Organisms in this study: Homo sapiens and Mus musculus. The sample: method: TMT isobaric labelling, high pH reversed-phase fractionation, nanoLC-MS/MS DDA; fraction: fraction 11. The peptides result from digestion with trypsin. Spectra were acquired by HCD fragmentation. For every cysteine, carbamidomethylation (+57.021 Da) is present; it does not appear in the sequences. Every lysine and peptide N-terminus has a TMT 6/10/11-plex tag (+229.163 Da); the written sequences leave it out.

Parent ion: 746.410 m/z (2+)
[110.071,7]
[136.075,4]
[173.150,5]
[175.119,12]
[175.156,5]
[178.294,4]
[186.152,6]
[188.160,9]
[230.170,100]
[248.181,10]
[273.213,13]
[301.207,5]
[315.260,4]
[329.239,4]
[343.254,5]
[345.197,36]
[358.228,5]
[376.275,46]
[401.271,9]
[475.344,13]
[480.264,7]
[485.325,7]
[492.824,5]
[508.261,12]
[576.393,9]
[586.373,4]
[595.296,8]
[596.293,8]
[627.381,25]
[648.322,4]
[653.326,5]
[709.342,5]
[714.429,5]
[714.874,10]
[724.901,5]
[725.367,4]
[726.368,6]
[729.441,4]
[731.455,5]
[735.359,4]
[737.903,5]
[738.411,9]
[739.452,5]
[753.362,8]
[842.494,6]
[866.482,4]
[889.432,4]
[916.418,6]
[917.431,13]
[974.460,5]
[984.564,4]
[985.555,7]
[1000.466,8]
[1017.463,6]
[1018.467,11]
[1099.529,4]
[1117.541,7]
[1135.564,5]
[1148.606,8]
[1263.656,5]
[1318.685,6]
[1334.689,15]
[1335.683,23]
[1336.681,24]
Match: DYSGTYTVK, secure, 99%
Calculated monoisotopic mass: 1490.8023 Da | Cleavages seen: 7 of 8 | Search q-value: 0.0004 | Measured neutral mass: 1490.805 Da | Order not shown by the fragments: G4-T5
Identified fragments: 136.08: imm(Y); 230.17: whole tag; 345.20: b1; 376.28: y1; 475.34: y2; 480.26: a2; 508.26: b2; 576.39: y3; 595.30: b3; 725.37: a5; 735.36: b5-H2O; 737.90: prec-NH3^2; 738.41: prec-NH3^2+i; 739.45: y4; 753.36: b5; 916.42: b6; 984.56: y7; 1017.46: b7